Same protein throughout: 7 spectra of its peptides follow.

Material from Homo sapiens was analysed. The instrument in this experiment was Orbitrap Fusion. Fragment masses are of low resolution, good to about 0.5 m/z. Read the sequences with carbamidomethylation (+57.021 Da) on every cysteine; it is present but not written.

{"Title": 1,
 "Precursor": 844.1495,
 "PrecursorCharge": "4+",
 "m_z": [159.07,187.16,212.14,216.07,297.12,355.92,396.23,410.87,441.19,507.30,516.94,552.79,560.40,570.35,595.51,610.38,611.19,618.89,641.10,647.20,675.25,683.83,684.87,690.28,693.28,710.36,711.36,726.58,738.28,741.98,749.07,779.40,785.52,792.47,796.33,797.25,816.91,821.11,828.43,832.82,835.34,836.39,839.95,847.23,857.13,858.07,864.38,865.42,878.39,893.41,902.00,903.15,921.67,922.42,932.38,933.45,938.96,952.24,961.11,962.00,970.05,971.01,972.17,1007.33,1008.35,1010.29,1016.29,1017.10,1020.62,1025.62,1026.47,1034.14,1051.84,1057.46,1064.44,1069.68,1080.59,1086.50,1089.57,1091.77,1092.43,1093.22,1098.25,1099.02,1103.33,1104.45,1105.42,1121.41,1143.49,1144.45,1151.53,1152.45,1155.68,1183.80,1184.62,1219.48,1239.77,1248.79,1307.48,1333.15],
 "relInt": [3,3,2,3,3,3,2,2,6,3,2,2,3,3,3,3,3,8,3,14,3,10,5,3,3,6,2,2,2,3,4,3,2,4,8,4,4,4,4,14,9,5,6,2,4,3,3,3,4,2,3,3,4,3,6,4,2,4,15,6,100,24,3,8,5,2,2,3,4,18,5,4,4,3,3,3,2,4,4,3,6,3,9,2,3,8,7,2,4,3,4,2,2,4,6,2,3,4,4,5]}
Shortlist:
  VSQGSK[Label:13C(6)15N(2)]DPAEGDGAQPEETPR[Label:13C(6)15N(4)]DGDK[Label:13C(6)15N(2)]PEETQGK[Label:13C(6)15N(2)]: confident, 99%
Ion assignments:
y(2)	212.14
y(4)	441.19
y(7)	796.33
y(8)	932.38
y(10)	1104.45
y(17)++	970.05
y(17)+++	647.20
y(20)++	1098.25
y(23)+++	832.82
b(7)	710.36
b(9)	878.39
b(10)	1007.33
b(11)	1064.44
b(14)	1307.48
y(17)-H2O++	961.11
b(3)-H2O	297.12
a(2)	159.07
b(7) isotope	711.36
y(7) isotope	797.25
y(8) isotope	933.45
b(10) isotope	1008.35
y(10) isotope	1105.42

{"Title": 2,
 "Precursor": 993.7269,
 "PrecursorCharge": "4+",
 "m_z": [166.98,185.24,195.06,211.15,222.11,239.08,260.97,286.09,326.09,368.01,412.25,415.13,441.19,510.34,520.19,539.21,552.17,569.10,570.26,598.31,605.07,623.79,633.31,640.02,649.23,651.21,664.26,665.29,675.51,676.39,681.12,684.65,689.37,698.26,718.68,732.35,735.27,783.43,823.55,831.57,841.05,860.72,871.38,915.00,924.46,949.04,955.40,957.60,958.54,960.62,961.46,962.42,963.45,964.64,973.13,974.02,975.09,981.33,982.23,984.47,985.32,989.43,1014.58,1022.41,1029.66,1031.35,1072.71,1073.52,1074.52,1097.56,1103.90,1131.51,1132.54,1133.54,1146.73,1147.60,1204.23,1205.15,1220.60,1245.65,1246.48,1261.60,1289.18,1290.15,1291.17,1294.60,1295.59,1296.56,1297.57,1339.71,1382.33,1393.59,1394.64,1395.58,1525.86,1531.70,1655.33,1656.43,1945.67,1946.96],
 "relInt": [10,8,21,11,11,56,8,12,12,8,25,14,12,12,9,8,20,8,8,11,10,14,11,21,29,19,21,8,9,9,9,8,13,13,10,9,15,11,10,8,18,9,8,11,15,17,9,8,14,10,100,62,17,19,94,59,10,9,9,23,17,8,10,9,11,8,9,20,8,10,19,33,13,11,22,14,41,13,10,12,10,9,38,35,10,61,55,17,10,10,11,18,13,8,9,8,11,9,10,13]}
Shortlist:
  THSDSK[Label:13C(6)15N(2)]PYGPMSVGLDFSLPGMEHVYGIPEHADNLR[Label:13C(6)15N(4)]: confident, 99%
Ion assignments:
y(1)	185.24
y(3)	412.25
y(5)	598.31
y(6)	735.27
y(6)++	368.01
y(8)	961.46
y(9)	1074.52
y(10)	1131.51
y(11)	1294.60
y(12)	1393.59
y(17)++	973.13
y(18)++	1029.66
y(19)++	1073.52
y(20)++	1146.73
y(21)++	1204.23
y(23)++	1289.18
y(25)++	1382.33
b(2)	239.08
b(3)	326.09
b(4)	441.19
b(6)	664.26
b(9)	981.33
b(13)++	698.26
b(15)++	783.43
b(19)++	1014.58
b(25)++	1339.71
b(18)-H2O++	949.04
a(2)	211.15
b(16)++ or y(22)+++	841.05
b(8) or y(16)++	924.46
precursor-H2O++++	989.43
b(6) isotope	665.29
y(8) isotope	962.42
y(10) isotope	1132.54
y(11) isotope	1295.59
y(12) isotope	1394.64

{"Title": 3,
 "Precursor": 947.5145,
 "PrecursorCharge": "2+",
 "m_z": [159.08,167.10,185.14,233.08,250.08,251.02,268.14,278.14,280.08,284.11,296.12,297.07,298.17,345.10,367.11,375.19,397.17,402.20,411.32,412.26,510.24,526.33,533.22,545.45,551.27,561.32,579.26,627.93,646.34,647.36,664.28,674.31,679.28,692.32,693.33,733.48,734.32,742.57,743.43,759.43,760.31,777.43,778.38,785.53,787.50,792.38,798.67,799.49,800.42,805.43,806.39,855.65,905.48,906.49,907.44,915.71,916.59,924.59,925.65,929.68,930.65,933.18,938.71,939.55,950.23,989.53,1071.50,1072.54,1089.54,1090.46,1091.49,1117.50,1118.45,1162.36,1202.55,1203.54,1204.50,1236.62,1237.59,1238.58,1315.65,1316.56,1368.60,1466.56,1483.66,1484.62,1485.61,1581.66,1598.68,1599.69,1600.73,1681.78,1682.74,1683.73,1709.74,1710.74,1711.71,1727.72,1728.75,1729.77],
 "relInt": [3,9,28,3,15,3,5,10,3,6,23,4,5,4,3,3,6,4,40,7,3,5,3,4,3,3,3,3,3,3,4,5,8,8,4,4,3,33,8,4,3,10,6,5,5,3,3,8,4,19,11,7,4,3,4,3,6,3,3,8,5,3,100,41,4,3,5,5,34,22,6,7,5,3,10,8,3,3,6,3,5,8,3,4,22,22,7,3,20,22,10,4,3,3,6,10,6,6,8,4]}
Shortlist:
  R[Label:13C(6)15N(4)]EPWLLPSQHNDIIR[Label:13C(6)15N(4)]: confident, 99%
Ion assignments:
y(1)	185.14
y(2)	298.17
y(3)	411.32
y(4)	526.33
y(6)	777.43
y(7)	905.48
y(9)	1089.54
y(10)	1202.55
y(11)	1315.65
y(13)	1598.68
b(2)	296.12
b(4)	579.26
b(5)	692.32
b(6)	805.43
b(8)	989.53
b(9)	1117.50
b(11)	1368.60
b(12)	1483.66
y(1)-H2O	167.10
y(2)-H2O	280.08
y(6)-H2O	759.43
y(9)-H2O	1071.50
y(9)-NH3	1072.54
b(2)-H2O	278.14
b(3)-H2O	375.19
b(4)-H2O	561.32
b(5)-H2O	674.31
b(6)-H2O	787.50
b(10)-H2O	1236.62
b(10)-NH3	1237.59
a(2)	268.14
a(4)	551.27
a(5)	664.28
b(12)++ or y(12)-H2O++	742.57
precursor-H2O++	938.71
W immonium	159.08
y(3) isotope	412.26
b(5) isotope	693.33
y(6) isotope	778.38
b(6) isotope	806.39
y(9) isotope	1090.46
b(9) isotope	1118.45
y(10) isotope	1203.54
b(10)-NH3 isotope	1238.58
y(13) isotope	1599.69

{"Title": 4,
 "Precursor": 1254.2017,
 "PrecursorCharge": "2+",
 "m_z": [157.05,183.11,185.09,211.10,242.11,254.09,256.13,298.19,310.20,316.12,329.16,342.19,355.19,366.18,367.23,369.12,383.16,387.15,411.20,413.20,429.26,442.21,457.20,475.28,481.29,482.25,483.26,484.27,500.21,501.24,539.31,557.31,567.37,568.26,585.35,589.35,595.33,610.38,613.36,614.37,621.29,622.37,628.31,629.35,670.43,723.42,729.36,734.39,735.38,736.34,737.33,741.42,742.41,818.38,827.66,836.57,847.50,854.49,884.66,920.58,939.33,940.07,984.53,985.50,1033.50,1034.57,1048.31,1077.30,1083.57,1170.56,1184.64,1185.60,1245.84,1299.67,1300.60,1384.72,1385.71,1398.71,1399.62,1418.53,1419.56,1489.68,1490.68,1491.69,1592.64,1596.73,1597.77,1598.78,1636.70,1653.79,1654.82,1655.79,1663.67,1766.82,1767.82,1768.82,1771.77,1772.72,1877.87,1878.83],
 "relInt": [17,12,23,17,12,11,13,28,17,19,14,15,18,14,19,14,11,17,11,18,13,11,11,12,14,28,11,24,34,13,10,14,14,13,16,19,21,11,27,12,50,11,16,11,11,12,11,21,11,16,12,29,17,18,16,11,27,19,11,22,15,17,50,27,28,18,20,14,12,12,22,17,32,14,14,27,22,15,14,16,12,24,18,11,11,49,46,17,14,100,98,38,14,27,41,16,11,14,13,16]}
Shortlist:
  ALLDSLQLGPDSLTVHLIHEVTK[Label:13C(6)15N(2)]: confident, 99%
Ion assignments:
y(2)	256.13
y(3)	355.19
y(4)	484.27
y(5)	621.29
y(6)	734.39
y(7)	847.50
y(8)	984.53
y(9)	1083.57
y(10)	1184.64
y(12)	1384.72
y(14)	1596.73
y(15)	1653.79
y(15)++	827.66
y(16)	1766.82
y(19)++	1048.31
b(2)	185.09
b(3)	298.19
b(4)	413.20
b(5)	500.21
b(6)	613.36
b(7)	741.42
b(8)	854.49
b(5)-H2O	482.25
b(6)-H2O	595.33
b(7)-H2O	723.42
a(2)	157.05
a(6)	585.35
b(5)-H2O isotope	483.26
b(5) isotope	501.24
b(6) isotope	614.37
y(5) isotope	622.37
y(6) isotope	735.38
b(7) isotope	742.41
y(8) isotope	985.50
y(10) isotope	1185.60
y(12) isotope	1385.71
y(14) isotope	1597.77
y(15) isotope	1654.82

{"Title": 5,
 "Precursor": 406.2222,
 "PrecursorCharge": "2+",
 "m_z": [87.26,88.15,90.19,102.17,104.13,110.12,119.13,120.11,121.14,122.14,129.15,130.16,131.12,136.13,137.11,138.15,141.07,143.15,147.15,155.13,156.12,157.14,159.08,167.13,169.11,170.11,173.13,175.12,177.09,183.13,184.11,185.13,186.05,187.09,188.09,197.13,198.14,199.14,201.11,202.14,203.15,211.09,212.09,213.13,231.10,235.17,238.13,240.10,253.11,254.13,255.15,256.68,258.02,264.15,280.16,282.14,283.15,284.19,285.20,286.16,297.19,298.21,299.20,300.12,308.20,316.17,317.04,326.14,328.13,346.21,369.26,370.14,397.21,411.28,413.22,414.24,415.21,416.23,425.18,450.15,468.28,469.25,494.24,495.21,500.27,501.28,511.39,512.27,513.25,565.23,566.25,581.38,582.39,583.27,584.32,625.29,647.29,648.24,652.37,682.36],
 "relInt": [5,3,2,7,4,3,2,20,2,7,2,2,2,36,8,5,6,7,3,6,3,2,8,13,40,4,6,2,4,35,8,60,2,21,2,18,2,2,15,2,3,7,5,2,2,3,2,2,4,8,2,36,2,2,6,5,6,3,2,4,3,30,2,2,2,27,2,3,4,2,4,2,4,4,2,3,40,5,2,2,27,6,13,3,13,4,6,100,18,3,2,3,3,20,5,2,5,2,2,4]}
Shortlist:
  EGIPVMR[Label:13C(6)15N(4)]: confident, 99%
Ion assignments:
y(1)	185.13
y(2)	316.17
y(3)	415.21
y(4)	512.27
y(4)++	256.68
y(6)	682.36
b(2)	187.09
y(1)-H2O	167.13
y(2)-H2O	298.21
y(4)-H2O	494.24
b(2)-H2O	169.11
b(3)-H2O	282.14
a(2)	159.08
a(5)	468.28
M immonium	104.13
y(3) isotope	416.23
y(4) isotope	513.25

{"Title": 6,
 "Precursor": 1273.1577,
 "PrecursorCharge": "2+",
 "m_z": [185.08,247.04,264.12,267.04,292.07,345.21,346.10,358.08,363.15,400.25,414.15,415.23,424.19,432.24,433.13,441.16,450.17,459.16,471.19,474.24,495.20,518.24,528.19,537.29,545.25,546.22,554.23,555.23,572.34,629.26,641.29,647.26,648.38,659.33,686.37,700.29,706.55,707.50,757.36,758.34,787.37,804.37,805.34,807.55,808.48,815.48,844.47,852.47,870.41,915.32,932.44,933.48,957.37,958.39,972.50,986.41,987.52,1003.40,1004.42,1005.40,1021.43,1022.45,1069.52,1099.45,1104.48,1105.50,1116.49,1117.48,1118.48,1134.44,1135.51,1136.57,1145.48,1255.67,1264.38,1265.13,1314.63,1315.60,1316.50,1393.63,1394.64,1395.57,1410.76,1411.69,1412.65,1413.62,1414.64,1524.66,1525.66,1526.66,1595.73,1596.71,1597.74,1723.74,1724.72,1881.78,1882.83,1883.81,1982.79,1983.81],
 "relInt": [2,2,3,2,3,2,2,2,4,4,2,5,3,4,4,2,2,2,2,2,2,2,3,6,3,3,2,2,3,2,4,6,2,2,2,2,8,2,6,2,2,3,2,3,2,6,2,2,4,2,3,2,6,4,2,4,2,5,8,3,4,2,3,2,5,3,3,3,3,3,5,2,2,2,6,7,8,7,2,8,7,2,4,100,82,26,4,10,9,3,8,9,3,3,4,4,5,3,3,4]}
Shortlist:
  QYASLTGTQALPPLFSLGYHQSR[Label:13C(6)15N(4)]: confident, 99%
Ion assignments:
y(1)	185.08
y(3)	400.25
y(4)	537.29
y(5)	700.29
y(6)	757.36
y(7)	870.41
y(8)	957.37
y(9)	1104.48
y(11)	1314.63
y(12)	1411.69
y(12)++	706.55
y(13)	1524.66
y(14)	1595.73
b(2)	292.07
b(3)	363.15
b(4)	450.17
b(10)	1021.43
b(11)	1134.44
y(7)-H2O	852.47
y(12)-H2O	1393.63
b(3)-H2O	345.21
b(4)-H2O	432.24
b(5)-H2O	545.25
b(5)-NH3	546.22
b(6)-NH3	647.26
b(8)-H2O	804.37
b(9)-H2O	932.44
b(10)-H2O	1003.40
b(10)-NH3	1004.42
b(11)-H2O	1116.49
a(2)	264.12
b(6)-NH3 isotope	648.38
y(6) isotope	758.34
y(8) isotope	958.39
b(10)-NH3 isotope	1005.40
b(10) isotope	1022.45
y(9) isotope	1105.50
y(11) isotope	1315.60
y(12) isotope	1412.65
y(13) isotope	1525.66
y(14) isotope	1596.71

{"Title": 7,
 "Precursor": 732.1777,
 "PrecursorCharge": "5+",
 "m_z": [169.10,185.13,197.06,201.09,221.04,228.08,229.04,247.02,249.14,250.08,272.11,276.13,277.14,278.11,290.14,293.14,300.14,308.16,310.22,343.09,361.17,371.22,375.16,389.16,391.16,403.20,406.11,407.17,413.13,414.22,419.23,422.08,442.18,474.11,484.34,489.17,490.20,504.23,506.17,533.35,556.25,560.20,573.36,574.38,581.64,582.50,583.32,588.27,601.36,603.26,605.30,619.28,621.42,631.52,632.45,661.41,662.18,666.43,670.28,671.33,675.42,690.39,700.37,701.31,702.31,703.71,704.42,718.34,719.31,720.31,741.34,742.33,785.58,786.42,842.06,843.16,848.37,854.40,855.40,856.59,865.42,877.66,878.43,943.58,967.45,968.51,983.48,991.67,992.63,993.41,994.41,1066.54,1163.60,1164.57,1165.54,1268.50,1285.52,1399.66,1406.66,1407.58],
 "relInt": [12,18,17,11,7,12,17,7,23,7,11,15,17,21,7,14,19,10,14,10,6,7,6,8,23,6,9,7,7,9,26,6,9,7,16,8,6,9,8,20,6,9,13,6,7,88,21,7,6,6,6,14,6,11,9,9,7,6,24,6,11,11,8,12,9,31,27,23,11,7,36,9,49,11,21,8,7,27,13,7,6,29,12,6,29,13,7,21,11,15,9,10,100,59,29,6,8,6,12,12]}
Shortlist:
  LYNLDVFQYELYNPMALYGSVPVLLAHNPHR[Label:13C(6)15N(4)]: confident, 99%
Ion assignments:
y(1)	185.13
y(3)	419.23
y(4)	533.35
y(5)	670.28
y(6)	741.34
y(6)++	371.22
y(7)	854.40
y(8)	967.45
y(8)++	484.34
y(9)	1066.54
y(10)	1163.60
y(10)++	582.50
y(12)++	675.42
y(13)	1406.66
y(13)++	703.71
y(14)++	785.58
y(15)++	842.06
y(16)++	877.66
y(18)++	991.67
b(2)	277.14
b(3)	391.16
b(4)	504.23
b(5)	619.28
b(6)	718.34
b(7)	865.42
b(8)	993.41
b(10)	1285.52
b(5)-H2O	601.36
b(6)-H2O	700.37
b(6)-NH3	701.31
b(7)-NH3	848.37
b(10)-NH3	1268.50
a(2)	249.14
a(6)	690.39
y(5) isotope	671.33
b(6) isotope	719.31
y(6) isotope	742.33
y(7) isotope	855.40
y(8) isotope	968.51
b(8) isotope	994.41
y(10) isotope	1164.57
y(13) isotope	1407.58

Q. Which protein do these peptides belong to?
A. Neutral alpha-glucosidase AB (GANAB, Q14697).

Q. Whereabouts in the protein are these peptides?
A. ALLDSLQLGPDSLTVHLIHEVTK (62-84), VSQGSKDPAEGDGAQPEETPRDGDKPEETQGK (186-217), THSDSKPYGPMSVGLDFSLPGMEHVYGIPEHADNLR (232-267), LYNLDVFQYELYNPMALYGSVPVLLAHNPHR (279-309), QYASLTGTQALPPLFSLGYHQSR (378-400), REPWLLPSQHNDIIR (684-698), EGIPVMR (721-727).

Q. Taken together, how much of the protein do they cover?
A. 167 of 944 amino acid residues (18%).